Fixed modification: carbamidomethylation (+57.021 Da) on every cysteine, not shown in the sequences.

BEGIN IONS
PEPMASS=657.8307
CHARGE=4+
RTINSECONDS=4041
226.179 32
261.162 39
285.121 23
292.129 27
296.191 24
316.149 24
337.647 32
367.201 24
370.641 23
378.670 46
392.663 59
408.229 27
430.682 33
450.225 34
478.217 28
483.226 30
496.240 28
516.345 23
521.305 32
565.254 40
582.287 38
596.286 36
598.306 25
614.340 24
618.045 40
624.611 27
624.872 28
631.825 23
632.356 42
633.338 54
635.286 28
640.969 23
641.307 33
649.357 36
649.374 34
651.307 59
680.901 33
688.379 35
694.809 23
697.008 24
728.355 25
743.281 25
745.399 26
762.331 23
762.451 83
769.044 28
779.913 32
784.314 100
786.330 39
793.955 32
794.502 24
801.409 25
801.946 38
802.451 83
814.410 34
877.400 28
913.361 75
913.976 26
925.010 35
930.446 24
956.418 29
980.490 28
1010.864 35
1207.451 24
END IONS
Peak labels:
y3+: 408.229
y4+: 521.305
y4++: 261.162
y5+: 649.374
y6+: 762.451
y12++: 745.399
y13++: 801.946
b4+: 496.240
b6+: 784.314
b6++: 392.663
b7+: 913.361
b14++: 877.400
b4-H2O+: 478.217
Plausible peptides:
- AHTWCQEILEDKNQLLQLFNK | firm, 99%
PTMs: only the fixed ones
Formula: C117H182N32O35S
Calculated monoisotopic mass: 2627.3166 Da
Share of listed intensity explained: 27%
Bond coverage: 10 of 20

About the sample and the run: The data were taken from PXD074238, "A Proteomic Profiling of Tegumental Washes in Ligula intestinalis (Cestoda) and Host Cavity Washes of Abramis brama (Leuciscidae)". Conditions of this sample: extract: PBS wash with protease inhibitors. Protein cleavage by trypsin. Mass spectrometer used: timsTOF Pro.